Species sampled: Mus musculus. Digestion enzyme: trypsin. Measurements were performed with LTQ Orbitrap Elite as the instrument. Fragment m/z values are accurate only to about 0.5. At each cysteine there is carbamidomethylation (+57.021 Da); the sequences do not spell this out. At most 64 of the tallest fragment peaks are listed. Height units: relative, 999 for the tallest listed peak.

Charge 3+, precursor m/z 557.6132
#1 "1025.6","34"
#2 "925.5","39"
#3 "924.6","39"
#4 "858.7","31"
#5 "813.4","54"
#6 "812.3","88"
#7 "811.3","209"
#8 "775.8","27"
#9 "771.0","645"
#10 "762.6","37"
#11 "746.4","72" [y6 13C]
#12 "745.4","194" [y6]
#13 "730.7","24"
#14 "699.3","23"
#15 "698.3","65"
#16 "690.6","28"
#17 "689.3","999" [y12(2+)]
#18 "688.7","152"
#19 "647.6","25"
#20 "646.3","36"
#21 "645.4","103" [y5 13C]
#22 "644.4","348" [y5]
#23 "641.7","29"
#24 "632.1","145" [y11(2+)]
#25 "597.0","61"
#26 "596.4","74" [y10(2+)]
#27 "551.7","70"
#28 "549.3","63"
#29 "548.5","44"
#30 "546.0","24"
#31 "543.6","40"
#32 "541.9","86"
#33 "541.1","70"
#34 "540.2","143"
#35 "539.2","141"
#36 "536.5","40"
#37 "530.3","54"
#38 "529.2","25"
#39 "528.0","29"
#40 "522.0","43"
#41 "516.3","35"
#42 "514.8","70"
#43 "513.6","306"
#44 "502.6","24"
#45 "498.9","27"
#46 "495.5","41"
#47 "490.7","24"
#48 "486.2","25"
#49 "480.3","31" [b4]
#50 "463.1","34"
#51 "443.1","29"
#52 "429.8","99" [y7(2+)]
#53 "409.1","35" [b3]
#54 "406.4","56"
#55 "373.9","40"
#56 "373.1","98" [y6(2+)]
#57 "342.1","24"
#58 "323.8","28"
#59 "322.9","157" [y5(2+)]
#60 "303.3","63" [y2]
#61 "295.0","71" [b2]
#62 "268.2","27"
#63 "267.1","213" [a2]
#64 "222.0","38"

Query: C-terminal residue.
That is lysine (K).

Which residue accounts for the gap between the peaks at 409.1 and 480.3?
Between the peaks lies a gap of 71.2, matching alanine (A), for which the residue mass is 71.0.

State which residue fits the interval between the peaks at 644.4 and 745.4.
Observed difference: 101.0. Matching residue: threonine (T). Residue mass: 101.0.

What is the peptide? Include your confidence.
MYNAYGLITPEDRK
Chance of being right: 99%

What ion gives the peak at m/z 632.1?
Identity of m/z 632.1: y11(2+) - the last 11 residues (AYGLITPEDRK), charge 2+.

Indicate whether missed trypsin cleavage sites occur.
Count: 1. Location: after R13.

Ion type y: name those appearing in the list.
y2, y5, y6, y7, y10, y11 and y12.

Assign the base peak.
The peak at m/z 689.3 is assigned to y12(2+), which represents the last 12 residues (NAYGLITPEDRK), charge 2+.